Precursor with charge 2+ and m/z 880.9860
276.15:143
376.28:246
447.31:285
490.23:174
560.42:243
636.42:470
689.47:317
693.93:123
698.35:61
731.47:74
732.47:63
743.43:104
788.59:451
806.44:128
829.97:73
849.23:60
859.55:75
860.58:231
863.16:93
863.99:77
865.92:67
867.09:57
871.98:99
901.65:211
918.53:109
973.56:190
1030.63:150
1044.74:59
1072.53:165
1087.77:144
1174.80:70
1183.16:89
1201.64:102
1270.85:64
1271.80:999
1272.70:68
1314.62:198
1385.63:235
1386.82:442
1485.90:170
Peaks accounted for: 1271.80 y10 | 636.42 y10^2 | 788.59 y5 | 1386.82 y11 | 689.47 y4 | 447.31 y2 | 376.28 y1 | 560.42 y3 | 1385.63 b13 | 860.58 b8 | 901.65 y6 | 1314.62 b12 | 973.56 b9 | 490.23 b4 | 1485.90 y12 | 1072.53 b10 | 1030.63 y7 | 1087.77 y8 | 276.15 b2 | 693.93 y11^2 | 743.43 y12^2 | 1201.64 b11 | 871.98 p-18^2 | 731.47 b7 | 1174.80 y9 | 1272.70 y10 isotope
Possible peptides:
* FQVDPSGEIVELAK[+229.1629]: 0.99
Precursor mass error: +0.9 ppm
Matched intensity: 85%
Backbone bonds with an ion: 12 of 13
From protein: MYG1 exonuclease (MYG1, Q9HB07)
Species: Homo sapiens
Precursor neutral mass: 1759.957 Da
Residues the ladder does not order: F1-Q2

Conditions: This sample is of Homo sapiens origin. Proteins were subjected to digestion with trypsin. Fragmentation by CID; spectra measured on Orbitrap Fusion Lumos. The fragment scans are low resolution (about ±0.5 m/z).